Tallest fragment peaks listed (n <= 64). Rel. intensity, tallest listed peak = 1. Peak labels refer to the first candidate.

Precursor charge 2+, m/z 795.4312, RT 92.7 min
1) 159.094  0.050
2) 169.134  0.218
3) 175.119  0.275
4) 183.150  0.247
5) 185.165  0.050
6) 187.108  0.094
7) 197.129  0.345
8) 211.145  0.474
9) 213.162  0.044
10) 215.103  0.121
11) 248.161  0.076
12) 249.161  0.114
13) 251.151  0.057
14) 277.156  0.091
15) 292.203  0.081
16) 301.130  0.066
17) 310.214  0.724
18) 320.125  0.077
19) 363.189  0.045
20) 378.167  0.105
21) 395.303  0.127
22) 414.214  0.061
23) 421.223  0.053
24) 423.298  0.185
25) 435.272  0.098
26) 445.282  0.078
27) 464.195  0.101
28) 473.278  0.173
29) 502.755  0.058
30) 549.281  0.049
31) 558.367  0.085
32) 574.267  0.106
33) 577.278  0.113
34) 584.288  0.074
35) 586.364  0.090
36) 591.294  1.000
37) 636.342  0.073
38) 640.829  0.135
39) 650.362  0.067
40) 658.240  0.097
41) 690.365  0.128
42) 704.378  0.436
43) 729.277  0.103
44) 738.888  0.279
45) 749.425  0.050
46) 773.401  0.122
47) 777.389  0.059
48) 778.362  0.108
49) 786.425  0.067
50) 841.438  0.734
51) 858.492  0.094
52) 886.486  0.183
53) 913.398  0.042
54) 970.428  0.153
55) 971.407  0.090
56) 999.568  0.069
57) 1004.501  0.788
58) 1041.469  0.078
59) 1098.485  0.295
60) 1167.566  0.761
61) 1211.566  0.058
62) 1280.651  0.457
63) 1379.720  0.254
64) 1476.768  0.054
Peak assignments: 169.134 is int(PV-CO) | 175.119 is y1 | 183.150 is a2 | 185.165 is int(VL-CO) | 197.129 is int(PV) | 211.145 is b2 | 213.162 is int(VL) | 249.161 is int(LY-CO) | 251.151 is int(HI) | 277.156 is int(LY) | 292.203 is b3-H2O | 301.130 is int(YH) | 310.214 is b3 | 395.303 is a4 | 414.214 is int(YHI) | 421.223 is y7 2+ | 423.298 is b4 | 464.195 is int(YYH) | 473.278 is int(PVLY) | 502.755 is y8 2+ | 558.367 is a5 | 574.267 is y5-NH3 | 577.278 is int(LYYH) | 584.288 is y9 2+ | 586.364 is b5 | 591.294 is y5 | 636.342 is int(PVLYY) | 640.829 is y10 2+ | 690.365 is y11 2+ | 704.378 is y6 | 738.888 is y12 2+ | 749.425 is b6 | 773.401 is int(PVLYYH) | 786.425 is parent-H2O 2+ | 841.438 is y7 | 858.492 is a7 | 886.486 is b7 | 999.568 is b8 | 1004.501 is y8 | 1167.566 is y9 | 1280.651 is y10 | 1379.720 is y11 | 1476.768 is y12
Putative peptide: LPVLYYHIPSMTR
ID confidence: firm
Also possible: none found
PTMs: none; Elemental formula: C75H116N18O18S; Error: +2.7 ppm; Cleavages seen: 9 of 12; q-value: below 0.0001; Observed mass: 1588.848 Da; Order not shown by the fragments: P9-T12

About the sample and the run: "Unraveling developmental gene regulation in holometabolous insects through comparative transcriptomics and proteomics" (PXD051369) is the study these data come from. The material is from Bombyx mori. Digest: trypsin. Fragmentation was carried out by HCD, with Orbitrap Exploris 480 as the instrument.